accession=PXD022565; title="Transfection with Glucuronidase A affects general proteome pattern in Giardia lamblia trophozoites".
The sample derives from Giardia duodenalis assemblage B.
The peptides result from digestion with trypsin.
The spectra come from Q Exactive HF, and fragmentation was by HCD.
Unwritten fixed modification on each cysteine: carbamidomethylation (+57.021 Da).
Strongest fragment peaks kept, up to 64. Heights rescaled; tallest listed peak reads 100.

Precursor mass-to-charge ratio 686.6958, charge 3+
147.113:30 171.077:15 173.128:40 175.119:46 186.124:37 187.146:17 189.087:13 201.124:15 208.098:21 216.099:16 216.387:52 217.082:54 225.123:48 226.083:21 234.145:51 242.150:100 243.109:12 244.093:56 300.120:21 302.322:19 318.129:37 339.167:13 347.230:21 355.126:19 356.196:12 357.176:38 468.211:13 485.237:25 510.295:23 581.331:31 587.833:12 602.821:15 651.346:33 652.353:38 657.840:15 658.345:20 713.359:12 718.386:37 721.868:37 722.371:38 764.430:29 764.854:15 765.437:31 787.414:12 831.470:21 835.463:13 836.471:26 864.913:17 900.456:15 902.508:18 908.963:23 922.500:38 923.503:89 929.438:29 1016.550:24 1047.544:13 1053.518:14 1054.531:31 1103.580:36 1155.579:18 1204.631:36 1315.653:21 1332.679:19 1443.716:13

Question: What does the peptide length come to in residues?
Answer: It has 18 residues.

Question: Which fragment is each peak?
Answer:
ion	m/z
y1	147.113
int TS-H2O	171.077
int LS-CO	173.128
int TS	189.087
int LS	201.124
int NE-CO	216.099
b2-NH3	225.123
int NE-H2O	226.083
y2	234.145
b2	242.150
int QN	243.109
int NE	244.093
b3-NH3	339.167
y3	347.230
b3	356.196
int NEL	357.176
b4-NH3	468.211
b4	485.237
y4	510.295
y5	581.331
y11++	602.821
y12-H2O++	657.840
y12-NH3++	658.345
y6	718.386
y13-H2O++	721.868
y13-NH3++	722.371
y14++	787.414
y7	831.470
y16-NH3++	900.456
y8	902.508
y16++	908.963
y9	1016.550
y10	1103.580
y11	1204.631
y12-NH3	1315.653
y12	1332.679
y13-NH3	1443.716

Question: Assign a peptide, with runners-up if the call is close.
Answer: LQNELQQTSNALHAYLSK, very likely, 90%